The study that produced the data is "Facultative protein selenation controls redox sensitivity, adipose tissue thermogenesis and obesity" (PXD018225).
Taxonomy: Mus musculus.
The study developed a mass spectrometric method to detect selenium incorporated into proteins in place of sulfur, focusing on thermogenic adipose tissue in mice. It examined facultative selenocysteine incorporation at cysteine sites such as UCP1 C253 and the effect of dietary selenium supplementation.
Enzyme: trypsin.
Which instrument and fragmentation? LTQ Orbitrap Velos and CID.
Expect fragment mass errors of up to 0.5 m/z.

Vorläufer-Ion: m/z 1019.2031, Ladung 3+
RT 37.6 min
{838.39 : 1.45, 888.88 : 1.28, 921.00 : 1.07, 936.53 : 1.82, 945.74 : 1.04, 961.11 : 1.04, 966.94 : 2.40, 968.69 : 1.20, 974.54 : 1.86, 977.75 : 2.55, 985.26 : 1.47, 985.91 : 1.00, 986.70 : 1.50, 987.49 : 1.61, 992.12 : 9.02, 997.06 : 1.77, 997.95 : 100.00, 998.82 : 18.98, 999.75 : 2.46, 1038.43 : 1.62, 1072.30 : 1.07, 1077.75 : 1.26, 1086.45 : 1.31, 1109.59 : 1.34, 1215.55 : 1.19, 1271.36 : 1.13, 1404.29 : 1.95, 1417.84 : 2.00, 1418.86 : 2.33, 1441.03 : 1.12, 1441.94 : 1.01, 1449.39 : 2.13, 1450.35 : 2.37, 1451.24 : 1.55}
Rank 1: (+229.16)-EK(+229.16)LQEEM(+15.99)LQREEAESTLQSFR
Reliability: 90%
Chemical formula: C124[13C]8H217N33[15N]2O45S
Monoisotopic mass: 3054.5698 Da
Intensity explained: 0%
Cleavages seen: 0 of 20
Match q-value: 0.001
Taxon: Mus musculus
Precursor neutral mass: 3054.587 Da
Explained peaks: none made